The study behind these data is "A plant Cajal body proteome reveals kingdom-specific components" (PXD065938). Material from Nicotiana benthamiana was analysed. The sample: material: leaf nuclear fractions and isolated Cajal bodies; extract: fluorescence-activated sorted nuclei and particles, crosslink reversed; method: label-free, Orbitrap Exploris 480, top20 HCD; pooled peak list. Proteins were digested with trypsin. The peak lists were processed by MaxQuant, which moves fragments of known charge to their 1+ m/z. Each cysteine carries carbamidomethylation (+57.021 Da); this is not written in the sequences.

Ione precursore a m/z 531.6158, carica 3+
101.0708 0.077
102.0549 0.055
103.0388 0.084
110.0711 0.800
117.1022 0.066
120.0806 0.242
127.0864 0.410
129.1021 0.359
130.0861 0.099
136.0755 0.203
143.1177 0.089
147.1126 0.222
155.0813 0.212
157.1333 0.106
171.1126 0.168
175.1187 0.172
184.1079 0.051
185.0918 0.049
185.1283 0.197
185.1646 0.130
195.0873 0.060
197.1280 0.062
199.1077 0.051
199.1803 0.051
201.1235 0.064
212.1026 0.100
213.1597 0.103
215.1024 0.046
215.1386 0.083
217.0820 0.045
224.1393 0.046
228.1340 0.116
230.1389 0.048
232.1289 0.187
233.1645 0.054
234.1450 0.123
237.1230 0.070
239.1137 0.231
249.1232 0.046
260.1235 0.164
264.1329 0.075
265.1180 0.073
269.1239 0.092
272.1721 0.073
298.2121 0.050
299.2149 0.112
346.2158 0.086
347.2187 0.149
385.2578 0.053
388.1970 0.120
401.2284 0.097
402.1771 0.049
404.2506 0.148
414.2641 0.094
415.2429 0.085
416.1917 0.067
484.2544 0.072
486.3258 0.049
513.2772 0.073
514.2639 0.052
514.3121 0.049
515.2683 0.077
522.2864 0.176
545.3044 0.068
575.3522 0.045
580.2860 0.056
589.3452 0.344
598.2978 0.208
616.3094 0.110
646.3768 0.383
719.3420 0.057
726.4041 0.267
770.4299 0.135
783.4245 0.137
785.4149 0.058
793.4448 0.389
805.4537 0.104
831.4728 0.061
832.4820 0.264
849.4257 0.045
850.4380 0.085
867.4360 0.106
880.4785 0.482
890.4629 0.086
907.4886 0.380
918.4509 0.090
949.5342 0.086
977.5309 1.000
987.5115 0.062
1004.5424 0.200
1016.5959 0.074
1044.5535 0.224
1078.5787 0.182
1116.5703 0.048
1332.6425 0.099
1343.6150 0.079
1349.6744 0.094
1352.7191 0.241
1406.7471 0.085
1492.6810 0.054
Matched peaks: 977.5309 is y9; 110.0711 is imm. H; 880.4785 is y8; 589.3452 is y5; 726.4041 is y6; 120.0806 is imm. F; 239.1137 is b2; 598.2978 is b5-18; 136.0755 is imm. Y; 1078.5787 is y10; 175.1187 is y1; 783.4245 is y7; 616.3094 is b5; 867.4360 is b8; 272.1721 is y2; 385.2578 is y3; 514.3121 is y4-18; 402.1771 is b3; 849.4257 is b8-18
Candidate sequences:
1. HTYITPPGHGFLPR [confident]
Modifications: none; Chemical formula: C75H109N21O18; Calculated monoisotopic mass: 1591.8259 Da; Explained intensity: 34%; Bond coverage: 11 of 13; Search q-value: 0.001; Observed mass: 1591.826 Da; Residues the ladder does not order: H1-T2, G10-F11